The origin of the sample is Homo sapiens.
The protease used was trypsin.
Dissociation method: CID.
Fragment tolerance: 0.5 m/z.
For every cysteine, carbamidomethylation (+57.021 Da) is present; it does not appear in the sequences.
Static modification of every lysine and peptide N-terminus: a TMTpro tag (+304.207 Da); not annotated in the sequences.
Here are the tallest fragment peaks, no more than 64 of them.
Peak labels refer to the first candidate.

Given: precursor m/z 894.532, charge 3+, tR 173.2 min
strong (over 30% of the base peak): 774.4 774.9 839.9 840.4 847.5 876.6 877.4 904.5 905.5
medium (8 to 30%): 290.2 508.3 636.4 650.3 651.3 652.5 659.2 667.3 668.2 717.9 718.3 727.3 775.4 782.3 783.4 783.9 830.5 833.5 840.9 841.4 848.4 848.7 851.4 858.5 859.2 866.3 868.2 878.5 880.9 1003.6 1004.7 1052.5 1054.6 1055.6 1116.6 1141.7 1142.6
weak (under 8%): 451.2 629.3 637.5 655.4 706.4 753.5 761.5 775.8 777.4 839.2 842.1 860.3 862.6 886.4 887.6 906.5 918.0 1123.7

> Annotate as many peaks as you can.
m/z 451.2: y1
m/z 508.3: y2
m/z 290.2: y3^2
m/z 636.4: y4
m/z 847.5: y6
m/z 904.5: y7
m/z 1003.6: y8
m/z 1116.6: y9
m/z 1054.6: b6
m/z 1141.7: b7
m/z 783.4: b11^2
m/z 840.4: b12^2
m/z 918.0: b14^2
m/z 1123.7: b7-18
m/z 717.9: b10-18^2
m/z 774.4: b11-18^2
m/z 848.4: y6 isotope
m/z 905.5: y7 isotope
m/z 1055.6: b6 isotope

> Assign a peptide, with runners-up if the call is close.
QIITFFSPLTILVGPNGAGK
Estimated confidence: 0.99

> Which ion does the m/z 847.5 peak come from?
The peak at m/z 847.5 is assigned to y6, which represents the last 6 residues (PNGAGK), charge 1+.

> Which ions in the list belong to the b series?
b6, b7, b11, b12 and b14.